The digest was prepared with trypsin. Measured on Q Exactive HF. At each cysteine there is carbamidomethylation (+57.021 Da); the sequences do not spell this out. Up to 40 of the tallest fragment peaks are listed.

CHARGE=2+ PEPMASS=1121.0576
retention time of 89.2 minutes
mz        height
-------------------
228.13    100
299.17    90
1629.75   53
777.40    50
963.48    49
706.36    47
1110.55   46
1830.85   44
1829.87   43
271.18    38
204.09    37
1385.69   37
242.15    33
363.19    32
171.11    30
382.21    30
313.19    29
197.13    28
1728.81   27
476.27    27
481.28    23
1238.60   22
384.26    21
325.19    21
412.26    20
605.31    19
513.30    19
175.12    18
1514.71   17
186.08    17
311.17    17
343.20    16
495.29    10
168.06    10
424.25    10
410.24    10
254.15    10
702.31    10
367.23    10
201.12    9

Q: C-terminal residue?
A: Lysine (K)

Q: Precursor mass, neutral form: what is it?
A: 2240.101 Da, from (m/z − 1.00728) × 2.

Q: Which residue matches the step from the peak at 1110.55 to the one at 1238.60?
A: That is a gap of 128.05, so it matches glutamine (Q) (residue mass 128.06).

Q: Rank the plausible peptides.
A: AVGAITVDEFQFWATELSEK
Confidence: 99%

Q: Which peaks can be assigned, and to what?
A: 363.19 = y3 | 476.27 = y4 | 605.31 = y5 | 706.36 = y6 | 777.40 = y7 | 963.48 = y8 | 1110.55 = y9 | 1238.60 = y10 | 1385.69 = y11 | 1514.71 = y12 | 1629.75 = y13 | 1728.81 = y14 | 1829.87 = y15 | 171.11 = b2 | 228.13 = b3 | 299.17 = b4 | 412.26 = b5 | 513.30 = b6 | 495.29 = b6-18 | 271.18 = a4 | 384.26 = a5 | 201.12 = int TV | 242.15 = int GAI | 343.20 = int GAIT

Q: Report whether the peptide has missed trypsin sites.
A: It has none.

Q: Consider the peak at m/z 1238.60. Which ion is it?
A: mz=1238.60; ion=y10; description=the last 10 residues (QFWATELSEK), charge 1+

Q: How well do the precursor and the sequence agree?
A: Error +0.2 ppm vs. calculated m/z 1121.0573.